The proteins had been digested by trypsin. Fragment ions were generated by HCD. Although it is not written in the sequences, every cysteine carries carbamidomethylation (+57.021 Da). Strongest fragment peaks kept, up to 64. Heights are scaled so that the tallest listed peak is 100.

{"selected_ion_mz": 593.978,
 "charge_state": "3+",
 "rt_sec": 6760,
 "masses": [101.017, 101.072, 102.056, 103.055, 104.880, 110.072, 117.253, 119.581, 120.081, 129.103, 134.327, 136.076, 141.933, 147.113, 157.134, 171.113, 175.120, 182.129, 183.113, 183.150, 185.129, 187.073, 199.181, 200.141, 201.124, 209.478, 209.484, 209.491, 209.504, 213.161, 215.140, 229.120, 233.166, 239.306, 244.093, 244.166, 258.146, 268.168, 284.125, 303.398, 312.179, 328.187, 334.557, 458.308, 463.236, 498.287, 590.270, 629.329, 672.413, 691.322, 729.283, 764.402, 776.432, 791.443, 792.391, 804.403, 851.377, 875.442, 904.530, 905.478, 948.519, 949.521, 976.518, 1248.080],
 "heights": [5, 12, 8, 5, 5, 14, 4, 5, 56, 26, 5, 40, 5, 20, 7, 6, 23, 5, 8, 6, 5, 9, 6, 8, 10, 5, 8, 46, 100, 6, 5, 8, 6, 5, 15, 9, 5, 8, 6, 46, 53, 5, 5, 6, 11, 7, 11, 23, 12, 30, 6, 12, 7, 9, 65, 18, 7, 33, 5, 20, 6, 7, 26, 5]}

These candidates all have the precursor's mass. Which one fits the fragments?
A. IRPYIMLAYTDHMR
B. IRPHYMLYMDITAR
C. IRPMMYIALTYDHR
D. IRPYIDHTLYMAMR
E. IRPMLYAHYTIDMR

(C)
How many b and y ions does each candidate match? 1 for A, 1 for B, 11 for C, 1 for D and 2 for E.

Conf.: 99%
Peak labels:
110.072 → Imm-H
136.076 → Imm-Y
175.120 → y1
312.179 → y2
498.287 → b4
590.270 → y4
629.329 → b5
691.322 → y5
764.402 → a6
792.391 → b6
804.403 → y6
875.442 → y7
905.478 → b7
948.519 → a8
976.518 → b8